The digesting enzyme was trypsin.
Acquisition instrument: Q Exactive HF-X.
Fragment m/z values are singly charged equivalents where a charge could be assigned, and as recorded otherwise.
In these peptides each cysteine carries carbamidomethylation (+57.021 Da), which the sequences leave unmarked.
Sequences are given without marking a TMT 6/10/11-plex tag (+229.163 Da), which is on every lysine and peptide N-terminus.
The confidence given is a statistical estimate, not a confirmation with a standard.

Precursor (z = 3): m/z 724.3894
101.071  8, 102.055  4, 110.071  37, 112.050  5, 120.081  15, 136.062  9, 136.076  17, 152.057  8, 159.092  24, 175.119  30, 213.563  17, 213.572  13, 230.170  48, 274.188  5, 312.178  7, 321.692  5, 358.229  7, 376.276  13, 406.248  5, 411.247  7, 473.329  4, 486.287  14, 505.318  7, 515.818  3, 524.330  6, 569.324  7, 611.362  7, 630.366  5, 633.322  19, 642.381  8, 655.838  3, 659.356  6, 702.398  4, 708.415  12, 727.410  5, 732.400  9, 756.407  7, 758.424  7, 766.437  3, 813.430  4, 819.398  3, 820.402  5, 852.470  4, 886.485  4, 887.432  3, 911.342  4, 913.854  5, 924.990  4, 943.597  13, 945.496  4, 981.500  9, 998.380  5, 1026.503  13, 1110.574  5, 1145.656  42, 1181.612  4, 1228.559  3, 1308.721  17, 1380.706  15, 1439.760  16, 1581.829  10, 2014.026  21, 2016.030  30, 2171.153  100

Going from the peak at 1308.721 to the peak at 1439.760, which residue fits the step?
The gap is 131.039, which matches methionine (M), residue mass 131.040.

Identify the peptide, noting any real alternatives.
NKLESDYMAASSQLR
Reliability: high, 99%

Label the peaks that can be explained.
  101.071 Imm-Q
  102.055 Imm-E
  136.076 Imm-Y
  175.119 y1
  230.170 whole tag
  515.818 b5++
  732.400 y7
  943.597 b4
  1026.503 y9
  1145.656 b6
  1228.559 y11
  1308.721 b7
  1439.760 b8
  1581.829 b10
  2171.153 parent

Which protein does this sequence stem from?
Structural maintenance of chromosomes protein 5 (SMC5, Q8IY18), residues 782 to 796.

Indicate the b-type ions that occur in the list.
b4, b5, b6, b7, b8 and b10.